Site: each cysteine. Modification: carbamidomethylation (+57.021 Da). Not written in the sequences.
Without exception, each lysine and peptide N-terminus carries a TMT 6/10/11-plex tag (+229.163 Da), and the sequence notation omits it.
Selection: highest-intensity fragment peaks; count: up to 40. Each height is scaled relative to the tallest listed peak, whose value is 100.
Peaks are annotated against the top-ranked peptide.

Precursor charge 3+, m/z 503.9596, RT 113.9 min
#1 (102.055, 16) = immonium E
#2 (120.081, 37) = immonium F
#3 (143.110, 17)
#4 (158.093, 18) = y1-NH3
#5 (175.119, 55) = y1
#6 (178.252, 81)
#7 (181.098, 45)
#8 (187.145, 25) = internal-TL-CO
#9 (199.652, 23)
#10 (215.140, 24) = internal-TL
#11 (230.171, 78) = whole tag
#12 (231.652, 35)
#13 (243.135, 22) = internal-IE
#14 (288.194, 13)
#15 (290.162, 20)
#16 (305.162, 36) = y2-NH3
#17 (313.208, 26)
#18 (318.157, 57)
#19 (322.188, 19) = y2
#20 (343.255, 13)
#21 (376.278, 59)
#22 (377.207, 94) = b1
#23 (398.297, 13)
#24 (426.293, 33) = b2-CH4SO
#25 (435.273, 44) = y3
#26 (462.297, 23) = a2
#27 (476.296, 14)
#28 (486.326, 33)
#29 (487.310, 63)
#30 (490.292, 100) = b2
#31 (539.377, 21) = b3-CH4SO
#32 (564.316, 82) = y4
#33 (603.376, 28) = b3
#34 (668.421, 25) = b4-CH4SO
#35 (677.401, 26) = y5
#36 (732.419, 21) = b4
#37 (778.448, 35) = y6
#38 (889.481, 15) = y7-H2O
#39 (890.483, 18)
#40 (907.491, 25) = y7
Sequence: M[Oxidation]IIETLEIFR (99%)
Mods: oxidation on M1; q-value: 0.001; Observed mass: 1508.857 Da

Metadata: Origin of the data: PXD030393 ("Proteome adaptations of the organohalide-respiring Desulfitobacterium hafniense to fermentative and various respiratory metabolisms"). The sample originates from Desulfitobacterium hafniense DCB-2. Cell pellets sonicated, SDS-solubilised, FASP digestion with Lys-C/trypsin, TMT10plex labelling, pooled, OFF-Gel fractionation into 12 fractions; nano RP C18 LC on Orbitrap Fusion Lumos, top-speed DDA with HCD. Experimental condition: strain: DCB-2; material: cells; extract: OFF-Gel peptide fraction; fraction: 02. Proteins were subjected to digestion with trypsin. The spectra come from Orbitrap Fusion Lumos, and fragmentation was by HCD.